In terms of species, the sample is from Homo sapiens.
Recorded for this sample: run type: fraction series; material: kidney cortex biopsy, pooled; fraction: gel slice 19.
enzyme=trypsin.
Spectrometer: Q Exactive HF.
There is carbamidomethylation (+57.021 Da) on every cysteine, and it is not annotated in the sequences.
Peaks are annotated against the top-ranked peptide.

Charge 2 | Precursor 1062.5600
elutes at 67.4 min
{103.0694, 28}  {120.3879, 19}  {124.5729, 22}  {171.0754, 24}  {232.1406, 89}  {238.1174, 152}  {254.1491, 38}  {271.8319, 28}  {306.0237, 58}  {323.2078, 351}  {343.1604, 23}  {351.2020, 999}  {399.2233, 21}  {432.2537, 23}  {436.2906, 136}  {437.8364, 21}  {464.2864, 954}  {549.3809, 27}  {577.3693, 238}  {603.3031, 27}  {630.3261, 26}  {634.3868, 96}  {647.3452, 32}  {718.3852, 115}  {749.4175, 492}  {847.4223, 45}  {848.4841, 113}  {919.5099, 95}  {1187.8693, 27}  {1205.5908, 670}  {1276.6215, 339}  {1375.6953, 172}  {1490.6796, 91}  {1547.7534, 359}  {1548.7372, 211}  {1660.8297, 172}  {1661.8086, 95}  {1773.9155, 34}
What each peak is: 232.1406 (y2), 432.2537 (y4), 647.3452 (y6), 718.3852 (y7), 847.4223 (y8), 1205.5908 (y11), 603.3031 (y11(2+)), 1276.6215 (y12), 1375.6953 (y13), 1547.7534 (y15), 1660.8297 (y16), 1773.9155 (y17), 238.1174 (b3), 351.2020 (b4), 464.2864 (b5), 577.3693 (b6), 634.3868 (b7), 749.4175 (b8), 848.4841 (b9), 919.5099 (b10), 630.3261 (y6-NH3), 323.2078 (a4), 436.2906 (a5), 343.1604 (int. GDVA), 399.2233 (int. LLGD)
ID: [+26.0157]-PGGLLLGDVAPNFEANTTVGR [0.90]
Calculated mass: 2123.1011 Da; Precursor error: +2.0 ppm; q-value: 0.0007; Protein: Peroxiredoxin-6 (PRDX6, P30041); Protein's organism: Homo sapiens; Measured neutral mass: 2123.105 Da